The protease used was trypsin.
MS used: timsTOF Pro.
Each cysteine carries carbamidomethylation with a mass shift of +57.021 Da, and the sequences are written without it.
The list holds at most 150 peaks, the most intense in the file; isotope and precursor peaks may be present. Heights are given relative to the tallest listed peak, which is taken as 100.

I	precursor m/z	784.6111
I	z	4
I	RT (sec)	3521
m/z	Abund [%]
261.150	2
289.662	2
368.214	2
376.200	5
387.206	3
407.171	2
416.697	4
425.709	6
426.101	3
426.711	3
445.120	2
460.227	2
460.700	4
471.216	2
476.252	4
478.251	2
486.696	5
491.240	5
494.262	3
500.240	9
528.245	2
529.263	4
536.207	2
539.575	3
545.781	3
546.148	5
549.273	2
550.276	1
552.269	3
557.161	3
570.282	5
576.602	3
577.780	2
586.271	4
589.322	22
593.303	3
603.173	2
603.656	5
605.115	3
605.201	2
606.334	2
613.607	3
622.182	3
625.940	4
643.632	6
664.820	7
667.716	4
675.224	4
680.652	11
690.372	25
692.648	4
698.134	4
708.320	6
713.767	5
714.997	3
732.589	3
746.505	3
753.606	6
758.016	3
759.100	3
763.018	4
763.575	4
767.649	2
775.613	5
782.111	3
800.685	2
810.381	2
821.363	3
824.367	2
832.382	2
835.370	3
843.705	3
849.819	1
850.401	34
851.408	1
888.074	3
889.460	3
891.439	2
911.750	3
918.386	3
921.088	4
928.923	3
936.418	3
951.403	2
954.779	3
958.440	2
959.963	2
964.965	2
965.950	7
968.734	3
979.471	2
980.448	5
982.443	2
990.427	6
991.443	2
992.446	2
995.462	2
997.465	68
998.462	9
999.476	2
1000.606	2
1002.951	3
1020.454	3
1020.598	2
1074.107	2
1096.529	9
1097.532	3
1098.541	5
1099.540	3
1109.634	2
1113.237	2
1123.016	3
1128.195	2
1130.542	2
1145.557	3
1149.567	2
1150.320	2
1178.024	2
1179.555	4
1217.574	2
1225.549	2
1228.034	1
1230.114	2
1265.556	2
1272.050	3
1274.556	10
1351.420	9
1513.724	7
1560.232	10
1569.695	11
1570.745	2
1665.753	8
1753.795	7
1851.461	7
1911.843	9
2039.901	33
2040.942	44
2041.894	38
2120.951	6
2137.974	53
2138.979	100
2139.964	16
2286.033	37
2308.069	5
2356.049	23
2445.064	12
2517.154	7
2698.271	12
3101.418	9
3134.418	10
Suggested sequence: ATTM[Oxidation]DRPEWITHNPSTGQVFCTLTNNK
Certainty: 0.90
Elemental formula: C133H207N39O45S2
Precursor error: -12.6 ppm
Observed mass: 3134.415 Da
Residues whose order the peaks leave open: A1-T3, M4-D5, R6-E8, W9-I10, T11-N13, P14-S15, T16-G17, L23-T24, N26-K27
Peak labels:
261.150: y2
407.171: internal VFC
416.697: y7-H2O++
425.709: y7++
471.216: internal PSTGQ
536.207: b5
570.282: internal PSTGQV
589.322: y5
680.652: b18+++
690.372: y6
832.382: y7-H2O
850.401: y7
851.408: y7 iso1
918.386: b8
921.088: b24+++
954.779: y24+++
959.963: y17++
979.471: y8-H2O
980.448: y8-NH3
997.465: y8
998.462: y8 iso1
1020.454: b18++
1096.529: y9
1097.532: y9 iso1
1265.556: b22-NH3++
1569.695: b13
1753.795: b15
1911.843: b17
2039.901: b18
2120.951: b19-H2O
2138.979: b19
2286.033: b20
2698.271: y23-NH3